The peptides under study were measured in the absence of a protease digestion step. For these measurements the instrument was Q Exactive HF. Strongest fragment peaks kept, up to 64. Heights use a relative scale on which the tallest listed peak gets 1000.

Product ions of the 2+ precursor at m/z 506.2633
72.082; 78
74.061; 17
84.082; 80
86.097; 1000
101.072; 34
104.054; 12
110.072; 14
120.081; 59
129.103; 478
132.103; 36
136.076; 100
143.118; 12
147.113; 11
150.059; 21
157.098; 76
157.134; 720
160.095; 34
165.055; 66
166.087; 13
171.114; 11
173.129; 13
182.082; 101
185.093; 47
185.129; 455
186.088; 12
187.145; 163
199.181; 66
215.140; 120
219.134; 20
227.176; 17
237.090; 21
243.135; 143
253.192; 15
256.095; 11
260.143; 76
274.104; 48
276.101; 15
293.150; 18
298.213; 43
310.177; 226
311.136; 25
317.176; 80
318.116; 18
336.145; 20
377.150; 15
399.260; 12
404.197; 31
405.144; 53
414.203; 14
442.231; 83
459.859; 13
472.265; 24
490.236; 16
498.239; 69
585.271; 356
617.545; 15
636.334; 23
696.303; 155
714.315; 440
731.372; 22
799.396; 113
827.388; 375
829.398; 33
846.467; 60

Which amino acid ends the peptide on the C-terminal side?
Y, tyrosine.

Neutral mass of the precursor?
1010.512 Da; that is (m/z − 1.00728) times 2.

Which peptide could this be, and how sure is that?
ALIESGMKY (0.99)

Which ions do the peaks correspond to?
84.082 = immonium K-NH3 | 86.097 = immonium L/I | 104.054 = immonium M | 136.076 = immonium Y | 157.134 = a2 | 182.082 = y1 | 185.129 = b2 | 199.181 = int. LI-CO | 215.140 = int. IE-CO | 227.176 = int. LI | 243.135 = int. IE | 256.095 = int. ESG-H2O | 260.143 = int. MK | 274.104 = int. ESG | 276.101 = int. SGM | 293.150 = y2-NH3 | 298.213 = b3 | 310.177 = y2 | 404.197 = int. SGMK | 405.144 = int. ESGM | 414.203 = y7++ | 498.239 = y4 | 585.271 = y5 | 696.303 = y6-H2O | 714.315 = y6